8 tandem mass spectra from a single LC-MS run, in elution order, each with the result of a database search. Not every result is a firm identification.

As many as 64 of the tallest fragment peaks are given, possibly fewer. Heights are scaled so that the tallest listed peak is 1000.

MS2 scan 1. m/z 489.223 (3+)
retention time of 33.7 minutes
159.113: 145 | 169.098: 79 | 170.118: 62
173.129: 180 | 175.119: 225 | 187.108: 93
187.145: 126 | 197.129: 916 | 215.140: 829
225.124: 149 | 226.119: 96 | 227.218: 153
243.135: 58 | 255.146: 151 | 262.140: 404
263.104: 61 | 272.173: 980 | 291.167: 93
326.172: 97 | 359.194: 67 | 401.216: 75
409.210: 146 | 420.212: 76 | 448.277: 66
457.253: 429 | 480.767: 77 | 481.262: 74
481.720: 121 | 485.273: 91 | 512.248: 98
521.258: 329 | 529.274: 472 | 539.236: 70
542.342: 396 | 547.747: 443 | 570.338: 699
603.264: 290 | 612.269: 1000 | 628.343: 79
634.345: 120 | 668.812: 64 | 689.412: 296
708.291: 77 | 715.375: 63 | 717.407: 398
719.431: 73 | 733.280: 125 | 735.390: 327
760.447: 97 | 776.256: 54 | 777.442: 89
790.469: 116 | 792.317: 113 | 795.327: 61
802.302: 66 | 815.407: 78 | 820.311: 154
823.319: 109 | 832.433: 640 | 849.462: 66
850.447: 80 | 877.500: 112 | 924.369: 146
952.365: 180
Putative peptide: EIEDQNSVQEPR with a sodium ion in place of a proton (+21.982 Da) (unlocalised)
Conf.: 90%
Ions assigned: 175.119 -> y_1+, 215.140 -> a_2+, 225.124 -> b_2-H2O+, 243.135 -> b_2+, 255.146 -> y_2-NH3+, 272.173 -> y_2+, 401.216 -> y_3+, 512.248 -> y_4-NH3+, 529.274 -> y_4+, 539.236 -> y_9-NH3++, 547.747 -> y_9++, 603.264 -> y_10-H2O++, 612.269 -> y_10++, 628.343 -> y_5+, 668.812 -> y_11++, 715.375 -> y_6+, 733.280 -> b_6-H2O+, 820.311 -> b_7-H2O+

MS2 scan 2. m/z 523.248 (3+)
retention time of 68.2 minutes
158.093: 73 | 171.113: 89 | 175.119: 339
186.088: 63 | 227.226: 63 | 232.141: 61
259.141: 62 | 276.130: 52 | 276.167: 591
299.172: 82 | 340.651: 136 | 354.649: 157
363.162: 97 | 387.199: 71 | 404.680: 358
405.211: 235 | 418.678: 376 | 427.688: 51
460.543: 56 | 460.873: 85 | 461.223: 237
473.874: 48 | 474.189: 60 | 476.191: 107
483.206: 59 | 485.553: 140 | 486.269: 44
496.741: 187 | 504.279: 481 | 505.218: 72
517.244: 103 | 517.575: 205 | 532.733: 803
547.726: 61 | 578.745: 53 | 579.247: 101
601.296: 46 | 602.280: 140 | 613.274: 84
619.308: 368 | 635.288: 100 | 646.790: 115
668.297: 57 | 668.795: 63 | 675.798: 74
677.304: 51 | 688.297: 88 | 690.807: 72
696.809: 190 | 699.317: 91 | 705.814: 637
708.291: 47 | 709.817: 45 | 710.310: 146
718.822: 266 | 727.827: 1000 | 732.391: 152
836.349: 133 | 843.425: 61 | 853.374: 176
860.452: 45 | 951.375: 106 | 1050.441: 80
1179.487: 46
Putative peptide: IGQLEEQLDVETR and a calcium ion in place of two protons (+37.947 Da), position not fixed by the fragments
Conf.: 90%
Ions assigned: 158.093 -> y_1-NH3+, 171.113 -> b_2+, 175.119 -> y_1+, 186.088 -> int(GQ), 259.141 -> y_2-NH3+, 276.167 -> y_2+, 299.172 -> b_3+, 387.199 -> y_3-H2O+, 405.211 -> y_3+, 485.553 -> y_12+++, 486.269 -> y_4-H2O+, 504.279 -> y_4+, 517.244 -> p-H2O+++, 517.575 -> p-NH3+++, 578.745 -> y_9++, 579.247 -> b_5+, 601.296 -> y_5-H2O+, 602.280 -> y_5-NH3+, 619.308 -> y_5+, 635.288 -> y_10++, 690.807 -> y_11-NH3++, 699.317 -> y_11++, 708.291 -> b_6+, 718.822 -> y_12-H2O++, 727.827 -> y_12++, 732.391 -> y_6+, 836.349 -> b_7+, 843.425 -> y_7-NH3+, 860.452 -> y_7+

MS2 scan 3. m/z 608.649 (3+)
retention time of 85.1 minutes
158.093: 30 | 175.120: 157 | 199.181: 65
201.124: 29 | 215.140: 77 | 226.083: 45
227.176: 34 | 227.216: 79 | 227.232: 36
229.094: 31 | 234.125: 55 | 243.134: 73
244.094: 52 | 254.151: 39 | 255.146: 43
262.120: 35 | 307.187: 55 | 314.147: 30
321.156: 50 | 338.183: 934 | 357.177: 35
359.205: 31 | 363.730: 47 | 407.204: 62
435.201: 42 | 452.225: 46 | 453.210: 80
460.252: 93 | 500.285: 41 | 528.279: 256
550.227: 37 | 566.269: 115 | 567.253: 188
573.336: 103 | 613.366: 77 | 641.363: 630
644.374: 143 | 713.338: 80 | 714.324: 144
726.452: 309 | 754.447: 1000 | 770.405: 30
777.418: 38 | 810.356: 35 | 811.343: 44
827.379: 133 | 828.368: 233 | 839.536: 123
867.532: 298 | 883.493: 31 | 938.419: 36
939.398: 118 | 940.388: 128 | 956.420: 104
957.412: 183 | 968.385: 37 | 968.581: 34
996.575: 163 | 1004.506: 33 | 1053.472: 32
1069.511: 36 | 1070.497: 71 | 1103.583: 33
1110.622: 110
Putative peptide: LREELLLENFNN[+0.9840]YR
Conf.: 85%
Competing matches: LREELLLENFN[+0.9840]NYR (confidence 15%)
The peaks do not settle the modification site.
Mods: deamidation on N12
Calculated mass: 1822.9214 Da
Ions assigned for the first candidate: 158.093 -> y_1-NH3+, 175.120 -> y_1+, 199.181 -> int(LL-CO), 215.140 -> int(EL-CO), 226.083 -> int(EN-H2O), 227.176 -> int(LL), 234.125 -> int(NF-CO), 243.134 -> int(EL), 244.094 -> int(EN), 262.120 -> int(NF), 321.156 -> y_2-NH3+, 338.183 -> y_2+, 357.177 -> int(LEN), 435.201 -> y_3-H2O+, 453.210 -> y_3+, 500.285 -> a_4+, 528.279 -> b_4+, 550.227 -> y_4-NH3+, 567.253 -> y_4+, 613.366 -> a_5+, 641.363 -> b_5+, 714.324 -> y_5+, 726.452 -> a_6+, 754.447 -> b_6+, 811.343 -> y_6-NH3+, 828.368 -> y_6+, 839.536 -> a_7+, 867.532 -> b_7+, 939.398 -> y_7-H2O+, 940.388 -> y_7-NH3+, 957.412 -> y_7+, 968.581 -> a_8+, 996.575 -> b_8+, 1053.472 -> y_8-NH3+, 1070.497 -> y_8+, 1110.622 -> b_9+

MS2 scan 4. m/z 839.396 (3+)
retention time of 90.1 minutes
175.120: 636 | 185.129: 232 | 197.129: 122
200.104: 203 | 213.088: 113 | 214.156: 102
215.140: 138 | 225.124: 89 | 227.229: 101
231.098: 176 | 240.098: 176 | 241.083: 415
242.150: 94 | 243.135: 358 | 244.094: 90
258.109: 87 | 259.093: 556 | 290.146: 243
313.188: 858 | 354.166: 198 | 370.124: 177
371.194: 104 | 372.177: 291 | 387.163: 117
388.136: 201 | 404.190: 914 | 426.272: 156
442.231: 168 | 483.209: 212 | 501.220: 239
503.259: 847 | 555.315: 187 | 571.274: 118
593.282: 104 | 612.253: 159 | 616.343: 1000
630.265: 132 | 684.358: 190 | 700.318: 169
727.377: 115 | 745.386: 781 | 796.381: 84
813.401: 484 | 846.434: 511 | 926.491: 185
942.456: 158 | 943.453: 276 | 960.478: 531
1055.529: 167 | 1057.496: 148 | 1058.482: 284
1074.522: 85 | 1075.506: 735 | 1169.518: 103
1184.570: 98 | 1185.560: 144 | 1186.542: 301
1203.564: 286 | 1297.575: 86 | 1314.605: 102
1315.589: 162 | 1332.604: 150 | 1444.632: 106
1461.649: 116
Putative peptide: IAQLEEELEEEQN[+0.9840]NTELVNDR
Conf.: 95%
Mods: deamidation on N13
Calculated mass: 2515.1562 Da
Ions assigned: 175.120 -> y_1+, 185.129 -> b_2+, 200.104 -> int(AQ), 213.088 -> int(TE-H2O), 214.156 -> int(QL-CO), 215.140 -> int(LE-CO), 225.124 -> int(LE-H2O), 231.098 -> int(TE), 240.098 -> int(EQ-H2O), 241.083 -> int(EE-H2O), 242.150 -> int(QL), 243.135 -> int(LE), 244.094 -> int(QN[+0.9840]), 258.109 -> int(EQ), 259.093 -> int(EE), 290.146 -> y_2+, 313.188 -> b_3+, 354.166 -> int(LEE-H2O), 370.124 -> int(EEE-H2O), 371.194 -> int(QLE), 372.177 -> int(LEE), 387.163 -> y_3-NH3+, 388.136 -> int(EEE), 404.190 -> y_3+, 426.272 -> b_4+, 442.231 -> int(AQLE), 501.220 -> int(LEEE), 503.259 -> y_4+, 555.315 -> b_5+, 593.282 -> y_10-H2O++, 616.343 -> y_5+, 684.358 -> b_6+, 727.377 -> y_6-H2O+, 745.386 -> y_6+, 796.381 -> b_7-NH3+, 813.401 -> b_7+, 846.434 -> y_7+, 926.491 -> b_8+, 943.453 -> y_8-NH3+, 960.478 -> y_8+, 1055.529 -> b_9+, 1057.496 -> y_9-H2O+, 1058.482 -> y_9-NH3+, 1075.506 -> y_9+, 1184.570 -> b_10+, 1185.560 -> y_10-H2O+, 1186.542 -> y_10-NH3+, 1203.564 -> y_10+, 1314.605 -> y_11-H2O+, 1315.589 -> y_11-NH3+, 1332.604 -> y_11+, 1444.632 -> y_12-NH3+, 1461.649 -> y_12+

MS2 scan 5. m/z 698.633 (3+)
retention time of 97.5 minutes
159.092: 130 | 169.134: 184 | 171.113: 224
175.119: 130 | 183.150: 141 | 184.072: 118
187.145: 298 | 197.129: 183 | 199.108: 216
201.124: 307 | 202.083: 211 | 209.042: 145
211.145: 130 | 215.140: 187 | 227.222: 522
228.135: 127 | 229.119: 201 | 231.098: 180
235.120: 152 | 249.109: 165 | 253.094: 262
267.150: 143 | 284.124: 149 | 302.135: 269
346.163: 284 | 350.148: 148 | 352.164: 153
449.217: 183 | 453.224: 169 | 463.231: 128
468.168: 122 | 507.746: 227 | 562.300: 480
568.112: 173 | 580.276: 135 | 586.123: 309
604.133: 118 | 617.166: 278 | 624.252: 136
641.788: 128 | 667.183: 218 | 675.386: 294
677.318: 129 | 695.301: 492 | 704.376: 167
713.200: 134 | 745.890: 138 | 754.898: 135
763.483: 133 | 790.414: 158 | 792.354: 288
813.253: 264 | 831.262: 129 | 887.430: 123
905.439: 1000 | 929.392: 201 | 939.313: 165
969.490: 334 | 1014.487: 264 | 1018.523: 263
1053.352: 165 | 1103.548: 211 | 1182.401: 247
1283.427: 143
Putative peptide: none found

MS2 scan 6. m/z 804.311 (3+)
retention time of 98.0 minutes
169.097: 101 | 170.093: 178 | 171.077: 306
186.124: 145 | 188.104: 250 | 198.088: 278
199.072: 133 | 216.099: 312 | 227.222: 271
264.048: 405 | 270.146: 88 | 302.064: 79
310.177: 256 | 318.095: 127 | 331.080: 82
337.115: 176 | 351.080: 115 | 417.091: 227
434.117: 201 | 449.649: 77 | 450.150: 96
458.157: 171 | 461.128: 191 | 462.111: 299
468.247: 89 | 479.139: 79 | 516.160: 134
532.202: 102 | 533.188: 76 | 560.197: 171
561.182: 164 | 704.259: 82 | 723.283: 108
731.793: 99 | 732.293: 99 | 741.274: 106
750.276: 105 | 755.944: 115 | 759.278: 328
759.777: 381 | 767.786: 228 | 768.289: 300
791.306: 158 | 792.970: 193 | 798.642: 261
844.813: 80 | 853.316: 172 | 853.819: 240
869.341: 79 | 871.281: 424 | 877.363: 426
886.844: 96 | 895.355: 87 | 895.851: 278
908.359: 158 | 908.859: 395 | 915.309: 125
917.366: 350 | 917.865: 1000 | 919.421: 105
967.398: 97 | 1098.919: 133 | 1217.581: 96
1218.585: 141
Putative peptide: QSC[+45.9877]NVPATNSVFSDPC[+45.9877]YGTYK plus a calcium ion in place of two protons (+37.947 Da), site not determined
Conf.: 40%
Competing matches: something unlisted (confidence 60%)
Ions assigned: 188.104 -> a_2+, 198.088 -> b_2-H2O+, 199.072 -> b_2-NH3+, 216.099 -> b_2+, 270.146 -> int(PAT), 310.177 -> y_2+, 351.080 -> int(SC[+45.9877]N), 450.150 -> int(SC[+45.9877]NV), 461.128 -> b_4-H2O+, 462.111 -> b_4-NH3+, 468.247 -> y_4+, 479.139 -> b_4+, 560.197 -> b_5-H2O+, 561.182 -> b_5-NH3+, 798.642 -> p-NH3+++, 877.363 -> y_7+, 908.359 -> y_16-H2O++, 908.859 -> y_16-NH3++, 917.366 -> y_16++

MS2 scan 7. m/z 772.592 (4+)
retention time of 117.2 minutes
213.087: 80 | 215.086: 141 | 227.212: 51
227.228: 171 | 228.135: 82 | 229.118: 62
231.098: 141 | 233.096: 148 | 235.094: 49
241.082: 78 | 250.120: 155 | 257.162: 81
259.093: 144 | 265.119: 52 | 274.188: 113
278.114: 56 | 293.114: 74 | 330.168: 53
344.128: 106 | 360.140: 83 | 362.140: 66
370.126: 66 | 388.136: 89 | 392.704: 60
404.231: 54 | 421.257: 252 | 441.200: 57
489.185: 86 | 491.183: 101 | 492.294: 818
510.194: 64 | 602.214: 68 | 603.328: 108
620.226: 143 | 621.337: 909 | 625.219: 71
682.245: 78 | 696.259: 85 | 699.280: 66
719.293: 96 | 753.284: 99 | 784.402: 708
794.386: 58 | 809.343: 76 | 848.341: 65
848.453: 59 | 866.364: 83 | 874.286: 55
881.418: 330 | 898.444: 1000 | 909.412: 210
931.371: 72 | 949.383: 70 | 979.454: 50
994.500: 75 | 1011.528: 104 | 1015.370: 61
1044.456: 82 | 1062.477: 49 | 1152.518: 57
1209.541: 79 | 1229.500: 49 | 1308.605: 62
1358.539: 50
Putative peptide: MTEEEVETLLAGHEDAN[+0.9840]GC[+45.9877]INYEAFVR
Conf.: 75%
Competing matches: something unlisted (confidence 25%)
Ions assigned: 213.087 -> int(TE-H2O), 215.086 -> b_2-H2O+, 228.135 -> int(IN), 229.118 -> int(EV), 231.098 -> int(TE), 233.096 -> b_2+, 241.082 -> int(EE-H2O), 250.120 -> int(NY-CO), 257.162 -> y_2-NH3+, 259.093 -> int(EE), 265.119 -> int(YE-CO), 274.188 -> y_2+, 278.114 -> int(NY), 293.114 -> int(YE), 330.168 -> int(VET), 344.128 -> b_3-H2O+, 360.140 -> int(TEE), 362.140 -> b_3+, 370.126 -> int(EEE-H2O), 388.136 -> int(EEE), 392.704 -> y_6++, 404.231 -> y_3-NH3+, 421.257 -> y_3+, 489.185 -> int(TEEE), 491.183 -> b_4+, 492.294 -> y_4+, 602.214 -> b_5-H2O+, 603.328 -> y_5-H2O+, 620.226 -> b_5+, 621.337 -> y_5+, 719.293 -> b_6+, 784.402 -> y_6+, 848.341 -> b_7+, 881.418 -> y_7-NH3+, 898.444 -> y_7+, 909.412 -> y_24+++, 931.371 -> b_8-H2O+, 949.383 -> b_8+, 994.500 -> y_8-NH3+, 1011.528 -> y_8+, 1044.456 -> b_9-H2O+, 1062.477 -> b_9+

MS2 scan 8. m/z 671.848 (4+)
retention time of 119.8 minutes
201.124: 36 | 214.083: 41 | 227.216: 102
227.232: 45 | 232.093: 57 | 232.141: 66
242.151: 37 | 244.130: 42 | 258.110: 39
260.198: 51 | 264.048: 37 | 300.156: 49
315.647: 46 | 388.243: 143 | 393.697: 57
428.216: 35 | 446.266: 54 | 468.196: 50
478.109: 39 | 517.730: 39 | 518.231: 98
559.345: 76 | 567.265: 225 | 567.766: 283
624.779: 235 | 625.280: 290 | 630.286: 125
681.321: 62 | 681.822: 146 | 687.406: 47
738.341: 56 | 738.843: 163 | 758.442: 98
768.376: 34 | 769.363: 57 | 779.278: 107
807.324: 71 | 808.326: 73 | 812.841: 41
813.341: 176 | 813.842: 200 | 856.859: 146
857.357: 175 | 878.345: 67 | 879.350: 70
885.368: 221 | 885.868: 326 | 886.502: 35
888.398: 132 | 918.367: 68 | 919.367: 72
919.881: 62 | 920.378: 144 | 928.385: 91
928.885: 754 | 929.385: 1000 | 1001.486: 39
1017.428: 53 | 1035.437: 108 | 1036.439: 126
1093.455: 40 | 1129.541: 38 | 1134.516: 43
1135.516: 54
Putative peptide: KLEAESN[+0.9840]DLQEQIADLQAQIADLK
Conf.: 75%
Competing matches: something unlisted (confidence 25%)
Ions assigned: 260.198 -> y_2+, 446.266 -> y_4+, 559.345 -> y_5+, 687.406 -> y_6+, 758.442 -> y_7+, 886.502 -> y_8+, 888.398 -> b_8+, 1001.486 -> b_9+, 1129.541 -> b_10+

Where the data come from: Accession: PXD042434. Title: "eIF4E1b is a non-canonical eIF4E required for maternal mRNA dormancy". The biological material was derived from Danio rerio. Proteins were subjected to digestion with trypsin. Ion dissociation was performed by HCD.